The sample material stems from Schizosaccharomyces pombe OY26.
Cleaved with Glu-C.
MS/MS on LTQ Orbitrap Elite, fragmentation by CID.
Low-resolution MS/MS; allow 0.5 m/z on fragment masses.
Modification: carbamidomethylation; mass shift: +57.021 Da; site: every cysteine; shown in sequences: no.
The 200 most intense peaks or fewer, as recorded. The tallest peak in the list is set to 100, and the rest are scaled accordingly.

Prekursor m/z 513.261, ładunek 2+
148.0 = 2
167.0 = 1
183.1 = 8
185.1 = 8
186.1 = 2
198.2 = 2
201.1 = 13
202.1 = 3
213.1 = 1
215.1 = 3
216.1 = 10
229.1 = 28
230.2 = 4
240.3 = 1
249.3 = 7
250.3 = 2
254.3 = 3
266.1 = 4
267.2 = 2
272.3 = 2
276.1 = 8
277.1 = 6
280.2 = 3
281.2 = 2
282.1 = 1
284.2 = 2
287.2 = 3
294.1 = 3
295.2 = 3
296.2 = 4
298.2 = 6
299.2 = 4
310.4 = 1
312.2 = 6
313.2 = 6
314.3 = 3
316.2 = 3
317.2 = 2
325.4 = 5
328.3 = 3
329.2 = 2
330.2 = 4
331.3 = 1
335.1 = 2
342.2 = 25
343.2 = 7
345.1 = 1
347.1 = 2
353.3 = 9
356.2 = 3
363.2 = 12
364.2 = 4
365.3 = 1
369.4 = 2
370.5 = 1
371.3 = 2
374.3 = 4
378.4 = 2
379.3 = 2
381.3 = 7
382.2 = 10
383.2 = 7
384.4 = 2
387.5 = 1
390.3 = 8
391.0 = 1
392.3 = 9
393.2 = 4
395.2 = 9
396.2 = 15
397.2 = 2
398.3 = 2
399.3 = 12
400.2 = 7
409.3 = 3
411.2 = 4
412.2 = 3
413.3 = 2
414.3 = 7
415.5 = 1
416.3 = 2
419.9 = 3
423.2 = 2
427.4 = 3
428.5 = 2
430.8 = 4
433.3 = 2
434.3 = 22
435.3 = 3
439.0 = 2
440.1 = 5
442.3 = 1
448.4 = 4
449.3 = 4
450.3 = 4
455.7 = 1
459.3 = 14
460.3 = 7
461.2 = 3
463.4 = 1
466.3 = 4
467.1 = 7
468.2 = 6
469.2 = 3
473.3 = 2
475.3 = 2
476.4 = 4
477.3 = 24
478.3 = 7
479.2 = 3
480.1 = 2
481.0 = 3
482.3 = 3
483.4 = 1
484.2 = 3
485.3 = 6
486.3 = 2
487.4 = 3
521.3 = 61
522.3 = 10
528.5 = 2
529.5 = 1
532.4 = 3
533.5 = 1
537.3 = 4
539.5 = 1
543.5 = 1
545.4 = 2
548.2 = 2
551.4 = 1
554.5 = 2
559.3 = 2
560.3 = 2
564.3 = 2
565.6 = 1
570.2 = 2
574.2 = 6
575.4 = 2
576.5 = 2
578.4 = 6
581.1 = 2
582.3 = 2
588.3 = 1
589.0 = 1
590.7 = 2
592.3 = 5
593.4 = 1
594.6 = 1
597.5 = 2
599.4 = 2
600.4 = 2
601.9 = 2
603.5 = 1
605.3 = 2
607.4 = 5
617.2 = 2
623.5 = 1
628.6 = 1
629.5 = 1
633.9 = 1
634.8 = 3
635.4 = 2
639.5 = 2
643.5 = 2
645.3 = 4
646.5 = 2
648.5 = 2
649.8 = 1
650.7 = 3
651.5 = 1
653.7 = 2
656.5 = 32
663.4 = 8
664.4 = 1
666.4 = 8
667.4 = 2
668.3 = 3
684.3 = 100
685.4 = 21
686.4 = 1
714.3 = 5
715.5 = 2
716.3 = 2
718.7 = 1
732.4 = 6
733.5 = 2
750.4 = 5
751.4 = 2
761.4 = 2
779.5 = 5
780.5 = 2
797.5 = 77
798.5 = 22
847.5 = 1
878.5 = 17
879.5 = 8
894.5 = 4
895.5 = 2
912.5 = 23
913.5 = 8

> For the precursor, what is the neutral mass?
Applying (m/z − 1.00728) × 2 yields 1024.507 Da.

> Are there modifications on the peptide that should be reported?
No, none.

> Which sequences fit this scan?
- IDIYSASKE (very strong)

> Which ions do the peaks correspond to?
148.0 y1, 276.1 y2, 363.2 y3, 434.3 y4, 521.3 y5, 684.3 y6, 797.5 y7, 399.3 y7^2, 912.5 y8, 229.1 b2, 342.2 b3, 592.3 b5, 663.4 b6, 750.4 b7, 878.5 b8, 666.4 y6-18, 779.5 y7-18, 732.4 b7-18, 201.1 a2, 477.3 a4, 364.2 y3 13C, 435.3 y4 13C, 522.3 y5 13C, 593.4 b5 13C, 664.4 b6 13C, 667.4 y6-18 13C, 685.4 y6 13C, 733.5 b7-18 13C, 751.4 b7 13C, 780.5 y7-18 13C, 798.5 y7 13C, 879.5 b8 13C, 913.5 y8 13C

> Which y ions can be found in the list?
y1, y2, y3, y4, y5, y6, y7 and y8.

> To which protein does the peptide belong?
Uncharacterized protein C1711.08 (SPBC1711.08, Q9P782), residues 107 to 115.

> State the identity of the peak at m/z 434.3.
m/z 434.3 is labelled y4, which refers to the last 4 residues (ASKE), charge 1+.